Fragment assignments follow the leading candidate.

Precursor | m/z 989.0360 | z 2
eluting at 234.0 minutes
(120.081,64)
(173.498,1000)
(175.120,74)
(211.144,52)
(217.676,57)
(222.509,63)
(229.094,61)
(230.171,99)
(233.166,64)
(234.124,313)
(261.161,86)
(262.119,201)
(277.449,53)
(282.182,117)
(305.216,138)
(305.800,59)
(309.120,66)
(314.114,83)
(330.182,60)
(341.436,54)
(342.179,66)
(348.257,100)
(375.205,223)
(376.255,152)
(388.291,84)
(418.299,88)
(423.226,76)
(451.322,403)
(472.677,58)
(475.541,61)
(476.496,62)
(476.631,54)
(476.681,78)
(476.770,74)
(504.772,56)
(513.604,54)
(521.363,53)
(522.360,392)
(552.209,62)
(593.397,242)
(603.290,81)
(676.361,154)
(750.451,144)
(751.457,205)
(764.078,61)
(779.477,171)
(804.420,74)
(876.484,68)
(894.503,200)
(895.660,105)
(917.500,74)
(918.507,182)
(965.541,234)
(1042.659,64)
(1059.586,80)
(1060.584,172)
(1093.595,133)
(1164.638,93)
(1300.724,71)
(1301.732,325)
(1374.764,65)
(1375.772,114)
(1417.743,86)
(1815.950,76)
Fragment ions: y1 451.32 | y2 522.36 | a2 234.12 | y3 593.40 | y6 965.54 | b3 375.21 | b2 262.12 | y5 894.50 | y4 779.48 | tag ion 305.22 | y7 1093.60 | int. PLA 282.18 | y8 1164.64 | b5 603.29 | int. INN 342.18 | y10 1374.76 | immonium F 120.08
Call: NFINNPLAQADWAAK[TMTpro]
Confidence: 99%
Modified residues: a TMTpro tag on K15; Elemental formula: C84[13C]7H138N22[15N]2O25; Share of listed intensity explained: 38%; Backbone bonds with an ion: 11 of 14; Protein match: Myosin-9 (Myh9, Q8VDD5); Taxon: Mus musculus

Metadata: The sample was sourced from Mus musculus. Digestion: trypsin. MS2 spectra: HCD, acquired on Orbitrap Fusion.